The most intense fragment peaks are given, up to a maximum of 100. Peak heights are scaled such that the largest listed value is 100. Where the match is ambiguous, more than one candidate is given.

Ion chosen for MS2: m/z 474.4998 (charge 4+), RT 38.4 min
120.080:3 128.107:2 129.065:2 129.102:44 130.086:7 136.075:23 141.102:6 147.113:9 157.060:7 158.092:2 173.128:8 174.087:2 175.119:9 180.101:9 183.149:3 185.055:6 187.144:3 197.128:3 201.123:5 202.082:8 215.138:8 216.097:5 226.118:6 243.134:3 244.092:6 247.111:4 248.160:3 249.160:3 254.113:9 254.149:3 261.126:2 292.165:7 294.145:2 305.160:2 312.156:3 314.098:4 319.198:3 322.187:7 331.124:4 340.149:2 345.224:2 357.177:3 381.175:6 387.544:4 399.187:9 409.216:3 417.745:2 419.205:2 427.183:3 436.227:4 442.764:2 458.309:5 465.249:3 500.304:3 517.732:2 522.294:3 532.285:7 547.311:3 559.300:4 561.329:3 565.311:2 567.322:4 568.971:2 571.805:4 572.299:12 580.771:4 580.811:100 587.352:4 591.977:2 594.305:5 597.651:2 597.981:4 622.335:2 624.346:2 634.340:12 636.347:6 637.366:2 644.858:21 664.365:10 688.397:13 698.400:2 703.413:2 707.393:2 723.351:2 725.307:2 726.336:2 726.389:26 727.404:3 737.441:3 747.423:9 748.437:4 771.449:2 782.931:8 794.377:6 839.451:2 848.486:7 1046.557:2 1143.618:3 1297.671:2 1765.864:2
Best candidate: SNELYKPLRAEGTNFR - very strong, 99%
Modifications: none; Elemental formula: C83H131N25O26; Measured neutral mass: 1893.970 Da
Peak annotations: 580.811: y10++ | 726.389: y12++ | 136.075: Imm-Y | 644.858: y11++ | 572.299: y10-NH3++ | 175.119: y1 | 215.138: int EL-CO | 782.931: y13++ | 202.082: b2 | 292.165: int YK | 532.285: y9++ | 322.187: y2 | 185.055: b2-NH3 | 636.347: y11-NH3++ | 244.092: int NE | 794.377: y7 | 216.097: int TN | 331.124: b3 | 436.227: y3 | 571.805: y10-H2O++ | 387.544: y10+++ | 314.098: b3-NH3 | 567.322: int PLRAE | 357.177: int NEL | 522.294: y13+++ | 427.183: b4-NH3 | 120.080: Imm-F | 243.134: int EL | 158.092: y1-NH3 | 419.205: y3-NH3 | 174.087: a2 | 624.346: int PLRAEG | 305.160: y2-NH3

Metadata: Sample origin: Homo sapiens. Spectra were acquired by HCD fragmentation.